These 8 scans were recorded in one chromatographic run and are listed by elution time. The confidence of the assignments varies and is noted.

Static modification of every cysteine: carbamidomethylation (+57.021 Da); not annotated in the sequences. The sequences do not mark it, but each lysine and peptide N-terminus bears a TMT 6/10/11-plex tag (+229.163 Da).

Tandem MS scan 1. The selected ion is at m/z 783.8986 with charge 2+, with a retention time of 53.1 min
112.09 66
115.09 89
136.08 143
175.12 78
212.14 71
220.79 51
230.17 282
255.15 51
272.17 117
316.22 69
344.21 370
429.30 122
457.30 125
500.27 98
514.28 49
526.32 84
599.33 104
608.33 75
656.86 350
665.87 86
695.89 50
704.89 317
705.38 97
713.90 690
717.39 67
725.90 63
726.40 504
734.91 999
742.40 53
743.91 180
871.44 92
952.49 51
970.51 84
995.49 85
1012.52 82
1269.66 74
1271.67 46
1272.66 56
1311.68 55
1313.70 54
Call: NLS[Phospho]SEEVARPR [0.70] or NLSS[Phospho]EEVARPR [0.25]
The doubt is over which residue is modified.
Source protein: SH3-containing GRB2-like protein 3-interacting protein 1 (Sgip1, Q8VD37)
Taxon: Mus musculus
Assignments, taking the likeliest candidate: 112.09 = Imm-R-NH3 | 175.12 = y1 | 230.17 = tag ion | 255.15 = y2-NH3 | 272.17 = y2 | 316.22 = a1 | 344.21 = b1 | 429.30 = a2 | 457.30 = b2 | 526.32 = b3-H3PO4 | 599.33 = b9-H3PO4^2+ | 734.91 = prec-H3PO4^2+ | 742.40 = b5-H3PO4 | 871.44 = b6-H3PO4 | 970.51 = b7-H3PO4 | 1012.52 = y9-H3PO4

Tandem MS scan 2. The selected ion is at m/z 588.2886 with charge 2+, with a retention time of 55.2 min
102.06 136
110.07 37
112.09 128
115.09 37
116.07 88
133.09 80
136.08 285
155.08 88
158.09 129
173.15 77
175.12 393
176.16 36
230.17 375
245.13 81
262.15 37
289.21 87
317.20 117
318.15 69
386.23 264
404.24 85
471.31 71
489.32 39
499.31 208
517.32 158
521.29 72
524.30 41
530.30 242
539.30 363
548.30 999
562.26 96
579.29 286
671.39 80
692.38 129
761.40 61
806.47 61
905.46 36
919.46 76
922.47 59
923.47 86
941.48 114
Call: SS[Phospho]IPGYSR [0.98]
Share of listed intensity explained: 54%
Assignments: 112.09 = Imm-R-NH3 | 136.08 = Imm-Y | 155.08 = int(PG) | 158.09 = y1-NH3 | 175.12 = y1 | 230.17 = tag ion | 245.13 = y2-NH3 | 262.15 = y2 | 289.21 = a1 | 317.20 = b1 | 318.15 = int(PGY) | 386.23 = b2-H3PO4 | 499.31 = b3-H3PO4 | 539.30 = prec-H3PO4^2+ | 562.26 = y5-NH3 | 579.29 = y5 | 692.38 = y6 | 761.40 = y7-H3PO4

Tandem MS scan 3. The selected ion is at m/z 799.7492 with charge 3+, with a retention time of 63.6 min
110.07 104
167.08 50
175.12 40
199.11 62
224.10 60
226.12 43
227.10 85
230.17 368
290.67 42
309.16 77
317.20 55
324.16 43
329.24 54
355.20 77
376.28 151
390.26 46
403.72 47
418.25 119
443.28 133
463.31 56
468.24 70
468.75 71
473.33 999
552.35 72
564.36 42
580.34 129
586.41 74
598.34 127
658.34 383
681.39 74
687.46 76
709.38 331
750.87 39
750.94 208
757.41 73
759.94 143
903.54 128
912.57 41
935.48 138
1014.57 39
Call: VNHEPEPASGAS[Phospho]PGATIPK [0.75] or VNHEPEPAS[Phospho]GASPGATIPK [0.20]
The doubt is over which residue is modified.
Source protein: Myc box-dependent-interacting protein 1 (Bin1, O08539)
Taxon: Mus musculus
Assignments, taking the likeliest candidate: 110.07 = Imm-H | 199.11 = int(EP-CO) | 226.12 = int(PGA) | 227.10 = int(EP) | 230.17 = tag ion | 290.67 = b3^2+ | 324.16 = int(PEP) | 329.24 = b1 | 355.20 = b4^2+ | 376.28 = y1 | 403.72 = b5^2+ | 443.28 = b2 | 468.24 = b6^2+ | 468.75 = b6^2+ 13C | 473.33 = y2 | 552.35 = a3 | 580.34 = b3 | 586.41 = y3 | 681.39 = a4 | 687.46 = y4 | 709.38 = b4 | 912.57 = y7 | 935.48 = b6

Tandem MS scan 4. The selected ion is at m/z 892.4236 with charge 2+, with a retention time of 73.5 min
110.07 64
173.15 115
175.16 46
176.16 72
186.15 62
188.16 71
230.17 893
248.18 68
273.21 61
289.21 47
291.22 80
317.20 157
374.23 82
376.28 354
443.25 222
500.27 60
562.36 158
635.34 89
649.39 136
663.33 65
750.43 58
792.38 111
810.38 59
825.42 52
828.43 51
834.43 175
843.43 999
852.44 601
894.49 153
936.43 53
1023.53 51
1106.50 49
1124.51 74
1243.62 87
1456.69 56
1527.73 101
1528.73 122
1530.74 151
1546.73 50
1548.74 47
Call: SGS[Phospho]GYEGSTSWK [0.99]
Share of listed intensity explained: 63%
Source protein: C-type lectin domain family 2 member L (Clec2l, P0C7M9)
Taxon: Mus musculus
Assignments: 230.17 = tag ion | 289.21 = a1 | 317.20 = b1 | 374.23 = b2 | 376.28 = y1 | 443.25 = b3-H3PO4 | 500.27 = b4-H3PO4 | 562.36 = y2 | 649.39 = y3 | 663.33 = b5-H3PO4 | 750.43 = y4 | 792.38 = b6-H3PO4 | 843.43 = prec-H3PO4^2+ | 894.49 = y6 | 936.43 = b8-H3PO4 | 1023.53 = y7 | 1124.51 = b10-H3PO4 | 1243.62 = y9

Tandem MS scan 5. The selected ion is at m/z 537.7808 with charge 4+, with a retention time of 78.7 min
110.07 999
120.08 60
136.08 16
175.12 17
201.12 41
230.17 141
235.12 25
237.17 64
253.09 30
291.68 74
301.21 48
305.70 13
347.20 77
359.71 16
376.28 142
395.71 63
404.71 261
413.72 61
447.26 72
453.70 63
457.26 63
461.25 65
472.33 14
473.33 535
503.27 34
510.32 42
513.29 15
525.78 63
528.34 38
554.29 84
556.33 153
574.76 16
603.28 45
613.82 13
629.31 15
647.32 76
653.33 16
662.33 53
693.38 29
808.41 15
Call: ASS[Phospho]VHDIEGFSVHPK [0.55] or AS[Phospho]SVHDIEGFSVHPK [0.45]
The doubt is over which residue is modified.
Source protein: Voltage-gated inwardly rectifying potassium channel KCNH7 (Kcnh7, Q9ER47)
Taxon: Mus musculus
Assignments, taking the likeliest candidate: 110.07 = Imm-H | 120.08 = Imm-F | 230.17 = tag ion | 235.12 = int(HP) | 237.17 = y2^2+ | 253.09 = int(HD) | 301.21 = b1 | 305.70 = y3^2+ | 347.20 = b5-H3PO4^2+ | 376.28 = y1 | 404.71 = b6-H3PO4^2+ | 453.70 = b6^2+ | 457.26 = b3-H3PO4 | 461.25 = b7-H3PO4^2+ | 473.33 = y2 | 513.29 = prec-H3PO4^4+ | 525.78 = b8-H3PO4^2+ | 554.29 = b9-H3PO4^2+ | 556.33 = b4-H3PO4 | 574.76 = b8^2+ | 603.28 = b9^2+ | 808.41 = b6-H3PO4

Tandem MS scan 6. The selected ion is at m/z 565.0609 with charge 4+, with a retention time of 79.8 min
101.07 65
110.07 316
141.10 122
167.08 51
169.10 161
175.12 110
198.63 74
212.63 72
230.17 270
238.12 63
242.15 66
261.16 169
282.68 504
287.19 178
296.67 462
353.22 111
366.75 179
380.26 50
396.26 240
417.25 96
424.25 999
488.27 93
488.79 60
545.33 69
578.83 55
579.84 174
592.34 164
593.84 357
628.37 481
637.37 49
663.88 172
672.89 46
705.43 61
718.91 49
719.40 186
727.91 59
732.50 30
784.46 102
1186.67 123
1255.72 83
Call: GHPALQAPS[Phospho]LEDVTKR [0.99]
Share of listed intensity explained: 75%
Source protein: Rho guanine nucleotide exchange factor 17 (Arhgef17, Q80U35)
Taxon: Mus musculus
Assignments: 101.07 = Imm-Q | 110.07 = Imm-H | 141.10 = int(PA-CO) | 169.10 = int(PA) | 175.12 = y1 | 212.63 = b2^2+ | 230.17 = tag ion | 242.15 = int(LQ) | 261.16 = b3^2+ | 287.19 = b1 | 296.67 = b4^2+ | 353.22 = b5^2+ | 366.75 = y4^2+ | 396.26 = a2 | 417.25 = b6^2+ | 424.25 = b2 | 488.79 = y6^2+ | 545.33 = y7^2+ | 579.84 = y8-H3PO4^2+ | 592.34 = b4 | 628.37 = y9-H3PO4^2+ | 663.88 = y10-H3PO4^2+ | 705.43 = b5 | 727.91 = y11-H3PO4^2+ | 732.50 = y4 | 784.46 = y12-H3PO4^2+ | 1255.72 = y9-H3PO4

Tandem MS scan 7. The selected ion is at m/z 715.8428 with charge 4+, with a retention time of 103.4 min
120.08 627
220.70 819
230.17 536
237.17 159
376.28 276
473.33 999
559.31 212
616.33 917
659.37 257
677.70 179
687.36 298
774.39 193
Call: NSGAGASGGSGSGENGRVVS[Phospho]QDFPK [0.30] or NSGAGASGGS[Phospho]GSGENGRVVSQDFPK [0.25] or NSGAGASGGSGS[Phospho]GENGRVVSQDFPK [0.25]
The doubt is over which residue is modified.
Source protein: Glutamate receptor 1 (Gria1, P23818)
Taxon: Mus musculus
Assignments, taking the likeliest candidate: 120.08 = Imm-F | 230.17 = tag ion | 237.17 = y2^2+ | 376.28 = y1 | 473.33 = y2 | 559.31 = b4 | 616.33 = b5 | 659.37 = a6 | 687.36 = b6 | 774.39 = b7

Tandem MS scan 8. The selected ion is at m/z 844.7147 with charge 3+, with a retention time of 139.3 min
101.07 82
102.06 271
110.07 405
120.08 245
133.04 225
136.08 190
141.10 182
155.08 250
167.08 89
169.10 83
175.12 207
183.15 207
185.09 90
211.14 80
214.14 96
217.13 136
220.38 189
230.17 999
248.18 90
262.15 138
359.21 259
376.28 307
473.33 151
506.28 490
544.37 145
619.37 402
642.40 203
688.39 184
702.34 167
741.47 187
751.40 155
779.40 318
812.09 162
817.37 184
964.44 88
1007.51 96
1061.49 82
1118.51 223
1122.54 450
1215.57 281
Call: EFLCLDDPPGPFDS[Phospho]LEESR [0.95]
Share of listed intensity explained: 63%
Source protein: Sorting nexin-16 (Snx16, Q8C080)
Taxon: Mus musculus
Assignments: 102.06 = Imm-E | 120.08 = Imm-F | 133.04 = Imm-C(cam) | 155.08 = int(PG) | 175.12 = y1 | 230.17 = tag ion | 262.15 = y2 | 359.21 = b1 | 506.28 = b2 | 619.37 = b3 | 702.34 = y6-H3PO4 | 751.40 = a4 | 779.40 = b4 | 817.37 = y7-H3PO4 | 964.44 = y8-H3PO4 | 1007.51 = b6 | 1061.49 = y9-H3PO4 | 1118.51 = y10-H3PO4 | 1122.54 = b7 | 1215.57 = y11-H3PO4

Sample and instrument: In terms of species, the sample is from Mus musculus. Phosphoproteomics of mouse models of neurodegeneration (CK-p25, 5XFAD, Tau P301S) in hippocampus and cortex, compared with wild-type or control mice. TMT-multiplexed peptides were enriched for phosphotyrosine, MAPK/CDK substrate motifs or global phosphopeptides. Recorded for this sample: method: TMT labelled, phosphopeptide enrichment, LC-MS/MS. Digestion was done with trypsin. Precursors were fragmented using HCD.